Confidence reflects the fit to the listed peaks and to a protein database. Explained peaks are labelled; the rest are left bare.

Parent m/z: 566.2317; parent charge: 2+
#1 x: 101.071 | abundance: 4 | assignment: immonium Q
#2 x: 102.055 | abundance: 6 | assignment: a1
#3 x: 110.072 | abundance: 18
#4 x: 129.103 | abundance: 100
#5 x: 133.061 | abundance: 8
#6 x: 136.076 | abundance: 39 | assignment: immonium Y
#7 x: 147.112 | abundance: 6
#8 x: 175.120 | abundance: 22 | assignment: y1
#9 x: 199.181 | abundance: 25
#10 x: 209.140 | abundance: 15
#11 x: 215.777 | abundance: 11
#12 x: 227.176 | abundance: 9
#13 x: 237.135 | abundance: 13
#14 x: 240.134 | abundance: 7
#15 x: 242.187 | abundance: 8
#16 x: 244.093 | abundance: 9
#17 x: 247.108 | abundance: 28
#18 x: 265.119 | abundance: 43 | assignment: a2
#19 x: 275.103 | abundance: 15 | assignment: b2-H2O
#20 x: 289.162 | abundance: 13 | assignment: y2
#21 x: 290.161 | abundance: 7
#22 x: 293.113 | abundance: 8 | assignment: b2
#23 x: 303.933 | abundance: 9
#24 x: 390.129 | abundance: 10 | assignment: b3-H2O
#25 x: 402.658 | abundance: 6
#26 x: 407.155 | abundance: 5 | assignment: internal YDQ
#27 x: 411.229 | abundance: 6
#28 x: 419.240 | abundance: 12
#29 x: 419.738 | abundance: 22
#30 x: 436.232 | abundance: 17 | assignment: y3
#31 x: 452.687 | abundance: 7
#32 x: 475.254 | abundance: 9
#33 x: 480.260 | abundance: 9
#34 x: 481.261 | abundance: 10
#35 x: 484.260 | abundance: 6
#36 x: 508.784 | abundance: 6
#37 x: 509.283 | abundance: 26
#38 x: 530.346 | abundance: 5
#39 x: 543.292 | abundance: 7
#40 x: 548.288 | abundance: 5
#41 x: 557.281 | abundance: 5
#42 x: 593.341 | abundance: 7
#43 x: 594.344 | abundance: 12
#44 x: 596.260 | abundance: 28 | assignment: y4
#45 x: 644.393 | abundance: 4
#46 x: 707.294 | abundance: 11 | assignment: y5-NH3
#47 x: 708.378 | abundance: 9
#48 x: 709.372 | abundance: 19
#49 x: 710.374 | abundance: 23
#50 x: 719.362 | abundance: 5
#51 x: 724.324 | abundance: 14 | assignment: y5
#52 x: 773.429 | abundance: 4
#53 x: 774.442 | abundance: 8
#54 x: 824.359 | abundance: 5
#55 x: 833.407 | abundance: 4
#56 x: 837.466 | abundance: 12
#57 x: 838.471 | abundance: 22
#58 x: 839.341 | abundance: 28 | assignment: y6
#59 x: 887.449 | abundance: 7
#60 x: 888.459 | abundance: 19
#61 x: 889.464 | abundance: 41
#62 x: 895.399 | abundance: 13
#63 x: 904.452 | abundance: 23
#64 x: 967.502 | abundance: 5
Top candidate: EYDQC[+57.0215]FNR (99%)
Modified residues: carbamidomethylation on C5; Theoretical neutral mass: 1130.4451 Da; Error: +3.3 ppm; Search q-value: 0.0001; Protein: TP53-regulated inhibitor of apoptosis 1 (Triap1, Q9D8Z2); Species: Mus musculus; Precursor neutral mass: 1130.449 Da

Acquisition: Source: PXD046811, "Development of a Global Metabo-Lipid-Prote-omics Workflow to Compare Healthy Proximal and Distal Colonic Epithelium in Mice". Taxonomy: Mus musculus. The sample: genotype: wild type; health: healthy. For digestion, trypsin was used. Tandem mass spectra were obtained on Q Exactive HF-X by means of HCD fragmentation.